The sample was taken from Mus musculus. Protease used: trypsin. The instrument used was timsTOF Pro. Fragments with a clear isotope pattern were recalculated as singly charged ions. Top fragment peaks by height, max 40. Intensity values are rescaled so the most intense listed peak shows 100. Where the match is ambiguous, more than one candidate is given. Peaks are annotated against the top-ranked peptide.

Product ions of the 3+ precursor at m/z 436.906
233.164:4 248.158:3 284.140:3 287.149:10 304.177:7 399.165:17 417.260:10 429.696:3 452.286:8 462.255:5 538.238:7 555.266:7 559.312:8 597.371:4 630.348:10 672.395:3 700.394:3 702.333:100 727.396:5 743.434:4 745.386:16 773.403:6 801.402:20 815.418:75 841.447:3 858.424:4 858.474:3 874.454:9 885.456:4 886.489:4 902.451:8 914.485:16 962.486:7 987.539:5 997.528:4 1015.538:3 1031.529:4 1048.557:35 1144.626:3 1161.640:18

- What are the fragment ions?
  - 233.164: a2+
- 248.158: y2+
- 399.165: PWD internal
- 417.260: LFR internal
- 462.255: y4+
- 555.266: RPWD internal
- 745.386: y6+
- 962.486: b7+
- 1031.529: y8-NH3+
- 1048.557: y8+
- 1161.640: y9+

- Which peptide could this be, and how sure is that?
  FLFRPWDVTK [0.99]

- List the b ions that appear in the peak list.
  b7.

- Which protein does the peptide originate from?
  Ubiquitin-like modifier-activating enzyme 1 (Uba1, Q02053), residues 517 to 526.

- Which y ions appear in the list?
  y2, y4, y6, y8 and y9.

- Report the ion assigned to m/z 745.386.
  m/z 745.386, ion y6+, the last 6 residues (PWDVTK), charge 1+.